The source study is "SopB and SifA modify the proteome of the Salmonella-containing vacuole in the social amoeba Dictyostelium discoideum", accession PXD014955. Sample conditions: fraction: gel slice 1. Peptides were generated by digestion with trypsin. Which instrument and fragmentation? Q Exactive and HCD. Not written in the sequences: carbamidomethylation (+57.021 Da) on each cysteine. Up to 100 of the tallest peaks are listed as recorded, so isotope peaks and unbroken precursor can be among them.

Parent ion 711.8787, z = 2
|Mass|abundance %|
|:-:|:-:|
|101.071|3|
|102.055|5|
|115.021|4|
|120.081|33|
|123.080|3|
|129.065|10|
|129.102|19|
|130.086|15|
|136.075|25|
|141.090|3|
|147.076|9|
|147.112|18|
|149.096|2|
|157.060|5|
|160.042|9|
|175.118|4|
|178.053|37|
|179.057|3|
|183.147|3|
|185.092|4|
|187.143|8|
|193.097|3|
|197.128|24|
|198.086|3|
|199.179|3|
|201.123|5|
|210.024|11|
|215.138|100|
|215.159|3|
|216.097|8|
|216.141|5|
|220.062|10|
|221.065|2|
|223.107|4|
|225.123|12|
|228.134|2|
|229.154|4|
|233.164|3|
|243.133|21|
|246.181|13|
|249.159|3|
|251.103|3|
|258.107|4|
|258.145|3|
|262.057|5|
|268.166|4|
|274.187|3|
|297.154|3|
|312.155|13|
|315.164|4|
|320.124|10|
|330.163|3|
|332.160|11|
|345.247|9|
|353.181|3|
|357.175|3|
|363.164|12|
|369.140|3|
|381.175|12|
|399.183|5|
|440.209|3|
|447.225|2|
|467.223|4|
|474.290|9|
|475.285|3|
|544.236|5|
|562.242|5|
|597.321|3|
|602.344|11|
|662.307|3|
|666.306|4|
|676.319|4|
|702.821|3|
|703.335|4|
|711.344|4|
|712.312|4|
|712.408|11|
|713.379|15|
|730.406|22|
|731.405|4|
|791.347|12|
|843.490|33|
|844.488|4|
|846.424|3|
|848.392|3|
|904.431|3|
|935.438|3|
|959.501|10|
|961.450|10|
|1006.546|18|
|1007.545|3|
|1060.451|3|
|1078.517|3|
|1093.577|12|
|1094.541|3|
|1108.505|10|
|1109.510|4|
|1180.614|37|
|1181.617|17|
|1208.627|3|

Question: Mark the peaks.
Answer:
147.112 → y1
246.181 → y2
345.247 → y3
474.290 → y4
602.344 → y5
730.406 → y6
843.490 → y7
1006.546 → y8
1093.577 → y9
1180.614 → y10
243.133 → b2
330.163 → b3
129.102 → y1-H2O
130.086 → y1-NH3
229.154 → y2-NH3
225.123 → b2-H2O
312.155 → b3-H2O
399.183 → b4-H2O
562.242 → b5-H2O
102.055 → a1
215.138 → a2
201.123 → int. IS
223.107 → int. SY-CO
251.103 → int. SY
258.107 → int. QE
357.175 → int. QEV
101.071 → immonium Q
136.075 → immonium Y
216.141 → a2 13C
731.405 → y6 13C
844.488 → y7 13C
1007.545 → y8 13C
1181.617 → y10 13C

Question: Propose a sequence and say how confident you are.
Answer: {"EISSYLQQEVVK": "very strong"}
Further peaks fit a co-eluting peptide: QSVFGLDESGEVR, 2+, precursor 711.85. Ions: y1 175.118, b2 216.097, y2 274.187, b3 315.164, y6 676.319, y7 791.347, y8 904.431, y9 961.450